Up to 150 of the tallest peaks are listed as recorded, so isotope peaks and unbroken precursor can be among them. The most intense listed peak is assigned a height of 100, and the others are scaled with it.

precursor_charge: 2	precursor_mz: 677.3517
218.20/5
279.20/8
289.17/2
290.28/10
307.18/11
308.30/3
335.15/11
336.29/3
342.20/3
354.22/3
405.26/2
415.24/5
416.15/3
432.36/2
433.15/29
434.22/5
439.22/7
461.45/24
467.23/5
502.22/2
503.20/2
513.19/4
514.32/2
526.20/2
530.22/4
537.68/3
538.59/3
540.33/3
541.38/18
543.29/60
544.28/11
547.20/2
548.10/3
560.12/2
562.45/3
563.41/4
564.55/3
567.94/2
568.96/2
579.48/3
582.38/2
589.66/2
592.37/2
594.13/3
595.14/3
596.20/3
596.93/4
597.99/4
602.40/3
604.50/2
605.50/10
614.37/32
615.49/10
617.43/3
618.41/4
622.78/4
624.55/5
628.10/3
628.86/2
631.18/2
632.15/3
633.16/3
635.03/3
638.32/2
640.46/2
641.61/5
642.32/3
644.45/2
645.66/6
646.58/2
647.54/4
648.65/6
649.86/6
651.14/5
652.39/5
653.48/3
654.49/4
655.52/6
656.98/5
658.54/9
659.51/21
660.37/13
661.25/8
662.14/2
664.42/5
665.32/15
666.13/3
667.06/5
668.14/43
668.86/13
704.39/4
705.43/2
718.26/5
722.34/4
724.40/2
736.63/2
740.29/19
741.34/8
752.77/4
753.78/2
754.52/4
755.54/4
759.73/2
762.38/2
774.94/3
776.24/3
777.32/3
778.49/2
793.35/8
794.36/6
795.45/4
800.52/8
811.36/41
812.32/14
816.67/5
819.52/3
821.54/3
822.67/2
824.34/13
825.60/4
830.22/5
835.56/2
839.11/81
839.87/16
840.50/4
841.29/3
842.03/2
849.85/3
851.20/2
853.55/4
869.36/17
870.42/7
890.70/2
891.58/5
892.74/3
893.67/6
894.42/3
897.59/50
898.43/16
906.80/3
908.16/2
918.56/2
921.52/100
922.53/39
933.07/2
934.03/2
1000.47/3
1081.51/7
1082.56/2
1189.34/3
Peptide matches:
#1 GSQC(+57.02)PPLAPGTLR [99%]
Molecular formula: C57H96N18O18S; Calculated monoisotopic mass: 1352.6871 Da; Mass error: +1.3 ppm; Bond coverage: 6 of 12; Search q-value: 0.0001; Order not shown by the fragments: G1-S2, P6-L7, P9-R13
Marked peaks: b4 = 433.15 | b4 M+1 = 434.22 | y9++ = 461.45 | a5 = 502.22 | b5-NH3 = 513.19 | b5 = 530.22 | y10++ = 541.38 | y5 = 543.29 | y5 M+1 = 544.28 | y11++ = 605.50 | y6 = 614.37 | y6 M+1 = 615.49 | parent-H2O++ = 668.14 | b7-H2O = 722.34 | b7 = 740.29 | b7 M+1 = 741.34 | b8-H2O = 793.35 | b8 = 811.36 | b8 M+1 = 812.32 | y8 = 824.34 | y9 = 921.52 | y9 M+1 = 922.53 | y10 = 1081.51 | y10 M+1 = 1082.56

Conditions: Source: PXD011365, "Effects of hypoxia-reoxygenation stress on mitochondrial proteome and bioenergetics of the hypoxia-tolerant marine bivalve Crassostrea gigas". The sample analysed here came from Magallana gigas. Sample conditions: material: gill mitochondria; extract: phosphoprotein-enriched mitochondrial proteins. Digest: trypsin. Fragments were measured at unit resolution, so match them within 0.5 m/z.